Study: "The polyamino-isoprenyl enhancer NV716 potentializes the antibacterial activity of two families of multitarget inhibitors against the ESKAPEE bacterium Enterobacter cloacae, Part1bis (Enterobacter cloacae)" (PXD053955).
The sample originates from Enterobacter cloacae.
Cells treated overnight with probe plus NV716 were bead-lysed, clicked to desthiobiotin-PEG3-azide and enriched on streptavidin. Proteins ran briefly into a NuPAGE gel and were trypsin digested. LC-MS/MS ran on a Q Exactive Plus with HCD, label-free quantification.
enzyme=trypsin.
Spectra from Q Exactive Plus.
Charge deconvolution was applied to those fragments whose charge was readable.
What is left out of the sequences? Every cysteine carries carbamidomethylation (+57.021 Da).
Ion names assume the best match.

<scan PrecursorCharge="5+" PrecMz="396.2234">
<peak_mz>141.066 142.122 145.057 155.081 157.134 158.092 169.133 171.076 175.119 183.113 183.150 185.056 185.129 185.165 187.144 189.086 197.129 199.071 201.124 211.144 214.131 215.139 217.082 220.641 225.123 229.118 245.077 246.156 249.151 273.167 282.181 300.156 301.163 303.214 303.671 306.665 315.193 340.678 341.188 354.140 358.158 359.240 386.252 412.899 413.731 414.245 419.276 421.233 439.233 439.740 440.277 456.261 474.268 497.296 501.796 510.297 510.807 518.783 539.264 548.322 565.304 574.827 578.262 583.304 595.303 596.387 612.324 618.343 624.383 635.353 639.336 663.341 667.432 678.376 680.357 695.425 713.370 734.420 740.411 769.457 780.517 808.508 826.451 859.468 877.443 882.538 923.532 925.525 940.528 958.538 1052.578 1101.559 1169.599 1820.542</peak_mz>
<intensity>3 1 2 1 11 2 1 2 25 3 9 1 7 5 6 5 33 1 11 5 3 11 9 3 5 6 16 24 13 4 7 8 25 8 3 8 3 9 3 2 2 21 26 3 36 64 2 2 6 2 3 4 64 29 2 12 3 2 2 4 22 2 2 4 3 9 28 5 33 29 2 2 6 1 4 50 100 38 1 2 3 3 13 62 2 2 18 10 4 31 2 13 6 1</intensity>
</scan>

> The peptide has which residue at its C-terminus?
It is arginine (R).

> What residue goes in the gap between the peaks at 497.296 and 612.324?
The gap amounts to 115.028; the matching residue is aspartate (D) at residue mass 115.027.

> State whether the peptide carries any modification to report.
Modifications to report: none.

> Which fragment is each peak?
175.119 [y1 +R]; 303.214 [y2 +K]; 440.277 [y3 +H]; 220.641 [y3^2]; 497.296 [y4 +G]; 249.151 [y4^2]; 612.324 [y5 +D]; 306.665 [y5^2]; 713.370 [y6 +T]; 826.451 [y7 +I]; 413.731 [y7^2]; 925.525 [y8 +V]; 1169.599 [y10 +DE]; 214.131 [b2 +RG]; 301.163 [b3 +S]; 414.245 [b4 +L]; 624.383 [b6 +PI]; 695.425 [b7 +A]; 808.508 [b8 +L]; 923.532 [b9 +D]; 1052.578 [b10 +E]; 158.092 [y1-NH3]; 595.303 [y5-NH3]; 518.783 [y9-H2O^2]; 273.167 [a3]; 386.252 [a4]; 596.387 [a6]; 157.134 [int(IA-CO)]; 183.113 [int(SL-H2O)]; 183.150 [int(LP-CO)]; 185.129 [int(IA)]; 187.144 [int(IT-CO)]; 189.086 [int(TD-CO)]; 197.129 [int(IT-H2O)]; 199.071 [int(TD-H2O)]; 201.124 [int(SL)]; 211.144 [int(LP)]; 215.139 [int(IT)]; 217.082 [int(TD)]; 229.118 [int(LD)]; 245.077 [int(DE)]; 282.181 [int(PIA)]; 300.156 [int(ALD)]; 510.297 [int(PIALD)]; 639.336 [int(PIALDE)]

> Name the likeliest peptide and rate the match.
RGSLPIALDEVITDGHKR
Posterior probability: 99%

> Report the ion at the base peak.
That peak, m/z 713.370, is y6: the last 6 residues (TDGHKR), charge 1+.